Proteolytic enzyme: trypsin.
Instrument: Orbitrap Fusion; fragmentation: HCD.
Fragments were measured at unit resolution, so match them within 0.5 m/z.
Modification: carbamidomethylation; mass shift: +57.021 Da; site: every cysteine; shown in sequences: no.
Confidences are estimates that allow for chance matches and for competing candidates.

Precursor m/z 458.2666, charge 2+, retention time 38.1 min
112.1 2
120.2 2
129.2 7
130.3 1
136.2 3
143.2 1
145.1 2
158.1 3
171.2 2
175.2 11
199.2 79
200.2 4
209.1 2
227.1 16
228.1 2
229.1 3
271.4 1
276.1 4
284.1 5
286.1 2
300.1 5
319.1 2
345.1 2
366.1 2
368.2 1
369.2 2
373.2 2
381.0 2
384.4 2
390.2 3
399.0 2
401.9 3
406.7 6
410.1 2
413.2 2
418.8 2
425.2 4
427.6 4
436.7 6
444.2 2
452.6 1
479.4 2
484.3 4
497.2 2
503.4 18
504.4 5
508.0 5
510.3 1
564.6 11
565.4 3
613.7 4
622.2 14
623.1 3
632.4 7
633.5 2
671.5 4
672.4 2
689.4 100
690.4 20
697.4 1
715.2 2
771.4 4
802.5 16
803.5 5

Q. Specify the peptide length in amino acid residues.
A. Length: 8 residues.

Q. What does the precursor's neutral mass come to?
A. 914.519 Da, where the mass equals 2 times (m/z − 1.00728).

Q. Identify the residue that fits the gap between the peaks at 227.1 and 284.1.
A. That is a gap of 57.0, so it matches glycine (G) (residue mass 57.0).

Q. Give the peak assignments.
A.
158.1	y1-NH3
175.2	y1
199.2	a2
227.1	b2
276.1	y2
284.1	b3
373.2	y3-NH3
390.2	y3
401.9	y7++
503.4	y4
504.4	y4 isotope
632.4	y5
633.5	y5 isotope
689.4	y6
690.4	y6 isotope
802.5	y7
803.5	y7 isotope

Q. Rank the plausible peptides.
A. LLGELNTR (0.99)

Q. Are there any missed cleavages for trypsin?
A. There are none.

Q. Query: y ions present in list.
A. y1, y2, y3, y4, y5, y6 and y7.